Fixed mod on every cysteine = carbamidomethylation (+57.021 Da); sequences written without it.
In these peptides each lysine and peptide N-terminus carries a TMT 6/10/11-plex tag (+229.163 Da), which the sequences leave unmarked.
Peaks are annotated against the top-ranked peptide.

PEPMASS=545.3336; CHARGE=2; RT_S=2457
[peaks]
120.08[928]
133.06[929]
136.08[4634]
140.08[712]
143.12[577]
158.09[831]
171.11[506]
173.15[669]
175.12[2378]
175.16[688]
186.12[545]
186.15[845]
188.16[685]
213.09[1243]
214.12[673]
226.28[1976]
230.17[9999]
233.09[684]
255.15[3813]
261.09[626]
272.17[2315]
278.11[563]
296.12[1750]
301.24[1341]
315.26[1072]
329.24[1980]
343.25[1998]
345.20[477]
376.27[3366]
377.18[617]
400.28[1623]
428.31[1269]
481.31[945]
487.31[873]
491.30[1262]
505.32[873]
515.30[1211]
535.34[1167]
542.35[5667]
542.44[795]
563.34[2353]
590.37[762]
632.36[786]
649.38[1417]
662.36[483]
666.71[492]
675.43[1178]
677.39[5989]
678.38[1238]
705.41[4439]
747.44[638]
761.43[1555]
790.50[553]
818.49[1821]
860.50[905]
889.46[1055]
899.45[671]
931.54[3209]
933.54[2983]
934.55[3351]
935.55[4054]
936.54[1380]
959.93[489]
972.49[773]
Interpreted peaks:
* 230.17 = tag ion
* 542.35 = b3
* 136.08 = imm(Y)
* 705.41 = b4
* 255.15 = y2-NH3
* 175.12 = y1
* 272.17 = y2
* 329.24 = b1
* 818.49 = b5
* 761.43 = y6
* 301.24 = a1
* 428.31 = b2
* 158.09 = y1-NH3
* 790.50 = a5
* 662.36 = y5
Best match: VVNYLPR
Reliability: very high
Monoisotopic mass: 1088.6545 Da
Error: -1.7 ppm
Explained intensity: 40%
Bonds covered: 6 of 6
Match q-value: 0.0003
Source protein: Lipopolysaccharide-responsive and beige-like anchor protein (LRBA, P50851)
Residues whose order the peaks leave open: none

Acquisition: Source species: Homo sapiens. Experimental condition: strain: SaOS-2; material: osteosarcoma cells; tmt mix: MST4 overexpression and empty vector control, three replicates each. The proteins had been digested by trypsin. Instrument = Orbitrap Fusion; fragmentation = HCD.